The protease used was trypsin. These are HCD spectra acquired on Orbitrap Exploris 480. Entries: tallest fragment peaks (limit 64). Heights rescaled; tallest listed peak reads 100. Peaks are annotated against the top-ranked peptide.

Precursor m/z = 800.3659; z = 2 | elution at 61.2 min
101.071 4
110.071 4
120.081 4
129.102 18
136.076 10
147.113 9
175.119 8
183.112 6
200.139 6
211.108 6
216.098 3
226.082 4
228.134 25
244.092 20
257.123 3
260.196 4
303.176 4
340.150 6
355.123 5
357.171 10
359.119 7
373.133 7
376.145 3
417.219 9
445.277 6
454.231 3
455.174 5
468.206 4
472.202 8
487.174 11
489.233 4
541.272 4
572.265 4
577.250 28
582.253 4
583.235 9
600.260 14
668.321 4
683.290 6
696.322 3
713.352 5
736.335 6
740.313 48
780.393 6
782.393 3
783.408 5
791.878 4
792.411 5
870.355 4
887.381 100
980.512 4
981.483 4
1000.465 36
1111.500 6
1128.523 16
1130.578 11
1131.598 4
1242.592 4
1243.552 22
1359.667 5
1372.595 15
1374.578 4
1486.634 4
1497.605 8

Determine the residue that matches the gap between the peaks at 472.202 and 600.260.
For a gap of 128.058, the match is glutamine (Q), with residue mass 128.059.

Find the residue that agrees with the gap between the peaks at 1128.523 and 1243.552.
Observed difference: 115.029. Matching residue: aspartate (D). Residue mass: 115.027.

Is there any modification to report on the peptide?
Yes. Modification list: carbamidomethylation on C9.

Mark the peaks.
175.119 = y1 +R | 303.176 = y2 +Q | 417.219 = y3 +N | 577.250 = y4 +C[+57.0215] | 740.313 = y5 +Y | 887.381 = y6 +F | 1000.465 = y7 +I | 1128.523 = y8 +Q | 1243.552 = y9 +D | 1372.595 = y10 +E | 1486.634 = y11 +N | 228.134 = b2 +IN | 472.202 = b4 +ED | 600.260 = b5 +Q | 713.352 = b6 +I | 870.355 = y6-NH3 | 1111.500 = y8-NH3 | 211.108 = b2-NH3 | 340.150 = b3-NH3 | 455.174 = b4-NH3 | 582.253 = b5-H2O | 583.235 = b5-NH3 | 696.322 = b6-NH3 | 200.139 = a2 | 572.265 = a5 | 216.098 = int(NE-CO) | 226.082 = int(NE-H2O) | 244.092 = int(NE) | 355.123 = int(EDQ-H2O) | 359.119 = int(NED) | 373.133 = int(EDQ) | 487.174 = int(NEDQ) | 101.071 = imm Q | 120.081 = imm F | 136.076 = imm Y

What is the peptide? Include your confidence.
INEDQIFYC[+57.0215]NQR
Assignment confidence: very strong, 99%